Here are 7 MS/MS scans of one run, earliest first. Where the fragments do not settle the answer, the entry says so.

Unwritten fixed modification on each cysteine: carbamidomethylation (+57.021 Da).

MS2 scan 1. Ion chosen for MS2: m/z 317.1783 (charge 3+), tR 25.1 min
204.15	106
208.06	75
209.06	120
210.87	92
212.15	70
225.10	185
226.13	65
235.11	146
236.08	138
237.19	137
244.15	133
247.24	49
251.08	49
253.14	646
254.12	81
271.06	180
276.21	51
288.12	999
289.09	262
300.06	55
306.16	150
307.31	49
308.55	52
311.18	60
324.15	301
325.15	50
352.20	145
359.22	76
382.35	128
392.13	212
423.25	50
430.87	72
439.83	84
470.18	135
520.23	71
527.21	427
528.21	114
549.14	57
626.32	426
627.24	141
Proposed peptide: ADHVGS[Dehydrated]LLR
Est. probability: 0.90
Mods: dehydration on S6 | Theoretical neutral mass: 948.5141 Da | Backbone bonds with an ion: 7 of 8 | Measured neutral mass: 948.513 Da
Ions assigned: 212.15 is b4++, 271.06 is y2-NH3, 288.12 is y2, 324.15 is b3, 382.35 is y7++, 423.25 is b4, 439.83 is y8++, 470.18 is y4, 527.21 is y5, 528.21 is y5 isotope, 549.14 is b6, 626.32 is y6, 627.24 is y6 isotope

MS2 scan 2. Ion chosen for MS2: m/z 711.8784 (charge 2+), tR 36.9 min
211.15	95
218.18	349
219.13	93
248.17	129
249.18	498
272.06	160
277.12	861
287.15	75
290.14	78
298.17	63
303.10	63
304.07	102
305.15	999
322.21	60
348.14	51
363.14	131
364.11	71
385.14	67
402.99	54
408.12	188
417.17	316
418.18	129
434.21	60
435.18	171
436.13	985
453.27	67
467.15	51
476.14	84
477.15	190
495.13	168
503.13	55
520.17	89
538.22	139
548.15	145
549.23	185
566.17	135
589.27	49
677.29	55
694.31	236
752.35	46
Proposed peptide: PISNSTAYILDTK
Est. probability: 0.85
Mods: none | Theoretical neutral mass: 1421.7402 Da | Backbone bonds with an ion: 7 of 12 | Measured neutral mass: 1421.742 Da
Ions assigned: 211.15 is b2, 248.17 is y2, 298.17 is b3, 363.14 is y3, 476.14 is y4, 589.27 is y5, 752.35 is y6

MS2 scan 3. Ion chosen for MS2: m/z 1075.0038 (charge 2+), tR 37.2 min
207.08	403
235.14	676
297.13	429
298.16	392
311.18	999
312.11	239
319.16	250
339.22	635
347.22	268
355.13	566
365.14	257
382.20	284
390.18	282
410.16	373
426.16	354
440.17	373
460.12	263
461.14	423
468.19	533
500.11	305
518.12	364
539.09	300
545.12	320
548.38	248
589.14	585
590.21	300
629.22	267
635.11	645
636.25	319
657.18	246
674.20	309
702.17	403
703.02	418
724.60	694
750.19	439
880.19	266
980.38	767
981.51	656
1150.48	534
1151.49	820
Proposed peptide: YALD[Dehydrated]GAEPAEGITEDSSNTVK
Est. probability: 0.20
Other candidates: YALDGAE[Dehydrated]PAEGITEDSSNTVK (0.15)
Positional isomers that this scan does not fully resolve.
Measured neutral mass: 2147.993 Da
Ions assigned (first sequence): 207.08 is a2, 235.14 is b2, 347.22 is y3, 461.14 is y4, 545.12 is a6, 548.38 is y5, 635.11 is y6, 636.25 is y6 isotope, 674.20 is a7, 702.17 is b7, 750.19 is y7, 980.38 is y9, 1150.48 is y11

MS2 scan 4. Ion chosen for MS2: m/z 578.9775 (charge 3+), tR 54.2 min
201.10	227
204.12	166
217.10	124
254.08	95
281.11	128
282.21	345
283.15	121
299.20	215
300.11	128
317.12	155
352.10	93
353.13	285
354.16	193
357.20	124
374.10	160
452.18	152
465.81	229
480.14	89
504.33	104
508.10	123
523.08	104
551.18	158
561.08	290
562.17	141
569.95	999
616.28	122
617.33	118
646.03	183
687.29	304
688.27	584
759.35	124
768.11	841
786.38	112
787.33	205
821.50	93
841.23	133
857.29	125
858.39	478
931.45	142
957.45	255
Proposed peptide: SLDEVK[Butyryl]AYAEELLGK
Est. probability: 0.25
Measured neutral mass: 1733.911 Da
Ions assigned: 201.10 is b2, 204.12 is y2, 299.20 is y3-H2O, 317.12 is y3, 646.03 is y11++, 688.27 is y6, 759.35 is y7, 768.11 is y13++

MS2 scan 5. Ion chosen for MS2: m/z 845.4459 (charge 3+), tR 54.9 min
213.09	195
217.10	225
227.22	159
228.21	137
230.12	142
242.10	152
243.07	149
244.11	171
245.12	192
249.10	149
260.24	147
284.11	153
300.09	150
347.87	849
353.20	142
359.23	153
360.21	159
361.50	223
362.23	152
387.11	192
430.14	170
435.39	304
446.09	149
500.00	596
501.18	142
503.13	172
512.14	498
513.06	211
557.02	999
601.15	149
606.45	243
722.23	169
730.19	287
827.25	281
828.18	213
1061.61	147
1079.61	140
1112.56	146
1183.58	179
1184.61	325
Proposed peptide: RAFHPIFENVPFN[Deamidated]SVNSFAVLK
Est. probability: 0.20
Other candidates: RAFHPIFENVPFNSVN[Deamidated]SFAVLK (0.15)
Positional isomers that this scan does not fully resolve.
Measured neutral mass: 2533.316 Da
Ions assigned (first sequence): 242.10 is y2-H2O, 260.24 is y2, 359.23 is y3, 361.50 is b6++, 430.14 is y4, 435.39 is b7++, 500.00 is b8++, 512.14 is b4, 513.06 is b4 isotope, 557.02 is b9++, 606.45 is b10++, 722.23 is b6, 1079.61 is y10 or b19-H2O++, 1112.56 is b9, 1183.58 is a10

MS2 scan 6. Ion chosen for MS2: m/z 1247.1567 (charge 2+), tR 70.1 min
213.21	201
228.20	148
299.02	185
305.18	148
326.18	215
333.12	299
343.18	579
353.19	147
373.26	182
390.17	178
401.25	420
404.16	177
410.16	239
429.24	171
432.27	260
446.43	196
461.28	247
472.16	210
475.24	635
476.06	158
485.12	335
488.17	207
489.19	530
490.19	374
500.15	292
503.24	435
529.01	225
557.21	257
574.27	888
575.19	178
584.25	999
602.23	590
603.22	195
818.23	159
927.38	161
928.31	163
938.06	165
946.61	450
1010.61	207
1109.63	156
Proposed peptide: GIGAGFVPDILNTEVYDEIFPVK
Est. probability: 0.90
Mods: none | Theoretical neutral mass: 2492.2839 Da | Backbone bonds with an ion: 6 of 22 | Measured neutral mass: 2492.299 Da
Ions assigned: 228.20 is b3 or y2-H2O, 299.02 is b4, 326.18 is y3-NH3, 343.18 is y3, 472.16 is y4-H2O, 475.24 is a6, 485.12 is b6-H2O, 503.24 is b6, 574.27 is a7, 584.25 is b7-H2O, 602.23 is b7, 927.38 is b10, 946.61 is y16++, 1109.63 is y9

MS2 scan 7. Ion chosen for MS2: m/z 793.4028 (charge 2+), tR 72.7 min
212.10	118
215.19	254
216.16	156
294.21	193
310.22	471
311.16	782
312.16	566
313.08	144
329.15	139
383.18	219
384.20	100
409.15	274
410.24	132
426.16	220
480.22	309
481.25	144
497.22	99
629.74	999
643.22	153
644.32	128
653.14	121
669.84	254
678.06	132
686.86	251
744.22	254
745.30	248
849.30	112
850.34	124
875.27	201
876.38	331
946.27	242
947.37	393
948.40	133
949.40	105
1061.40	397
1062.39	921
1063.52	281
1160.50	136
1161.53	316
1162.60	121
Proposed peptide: LTNPVDAMTYAVYK
Est. probability: 0.99
Mods: none | Theoretical neutral mass: 1584.7858 Da | Backbone bonds with an ion: 10 of 13 | Measured neutral mass: 1584.791 Da
Ions assigned: 215.19 is b2, 310.22 is y2, 311.16 is b3-H2O, 329.15 is b3, 409.15 is y3 or b4-NH3, 426.16 is b4, 480.22 is y4, 497.22 is a5, 629.74 is y11++, 643.22 is y5, 744.22 is y6, 875.27 is y7, 946.27 is y8, 1061.40 is y9, 1160.50 is y10

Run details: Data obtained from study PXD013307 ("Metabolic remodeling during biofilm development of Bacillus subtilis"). This sample is of Bacillus subtilis subsp. subtilis NCIB 3610 = ATCC 6051 = DSM 10 origin. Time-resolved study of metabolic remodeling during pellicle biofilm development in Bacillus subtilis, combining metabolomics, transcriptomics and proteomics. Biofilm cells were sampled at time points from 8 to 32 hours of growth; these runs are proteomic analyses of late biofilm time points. Sample details: strain: NCIB 3610; material: pellicle biofilm cells; time: 28 h. enzyme=trypsin. Fragmentation was done with HCD. Fragment tolerance: 0.5 m/z.